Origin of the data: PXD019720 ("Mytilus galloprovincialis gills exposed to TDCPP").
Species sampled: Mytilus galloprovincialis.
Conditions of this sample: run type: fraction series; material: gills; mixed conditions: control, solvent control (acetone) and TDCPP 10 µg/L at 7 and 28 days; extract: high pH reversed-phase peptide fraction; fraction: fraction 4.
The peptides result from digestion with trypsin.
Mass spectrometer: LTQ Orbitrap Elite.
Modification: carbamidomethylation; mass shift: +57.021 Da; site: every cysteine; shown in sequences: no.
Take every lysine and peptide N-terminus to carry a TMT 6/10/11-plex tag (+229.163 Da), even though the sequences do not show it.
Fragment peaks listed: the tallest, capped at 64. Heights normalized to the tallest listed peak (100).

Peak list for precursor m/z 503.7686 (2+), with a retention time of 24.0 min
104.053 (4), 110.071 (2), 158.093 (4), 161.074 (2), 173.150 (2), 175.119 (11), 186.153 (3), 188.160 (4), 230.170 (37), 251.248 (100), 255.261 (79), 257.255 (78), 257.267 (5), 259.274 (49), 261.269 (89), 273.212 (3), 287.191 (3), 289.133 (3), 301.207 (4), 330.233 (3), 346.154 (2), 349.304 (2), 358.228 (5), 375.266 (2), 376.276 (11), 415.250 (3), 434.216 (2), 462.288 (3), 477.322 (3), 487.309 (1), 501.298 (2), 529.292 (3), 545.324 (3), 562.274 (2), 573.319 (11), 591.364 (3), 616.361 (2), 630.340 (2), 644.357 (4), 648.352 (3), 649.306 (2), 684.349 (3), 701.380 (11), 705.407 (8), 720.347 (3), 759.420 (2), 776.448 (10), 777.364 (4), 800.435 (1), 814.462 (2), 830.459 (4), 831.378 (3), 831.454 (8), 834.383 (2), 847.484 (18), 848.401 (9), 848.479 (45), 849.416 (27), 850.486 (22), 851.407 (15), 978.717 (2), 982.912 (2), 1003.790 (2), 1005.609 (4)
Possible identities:
- GASQAGMR - 0.90
PTMs: only the fixed ones
Formula: C37[13C]4H72N13[15N]O13S
Calculated monoisotopic mass: 1005.5229 Da
Precursor error: -0.2 ppm
Intensity explained: 15%
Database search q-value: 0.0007
Protein: Uncharacterized protein (MGAL_10B046618, A0A8B6EAN8)
Organism: Mytilus galloprovincialis
Observed mass: 1005.523 Da
Annotation: 175.119 y1, 434.216 y4, 562.274 y5, 649.306 y6, 720.347 y7, 287.191 b1, 358.228 b2, 573.319 b4, 644.357 b5, 701.380 b6, 158.093 y1-NH3, 289.133 y2-NH3, 346.154 y3-NH3, 684.349 b6-NH3, 330.233 a2, 545.324 a4, 616.361 a5, 104.053 imm(M), 230.170 tag ion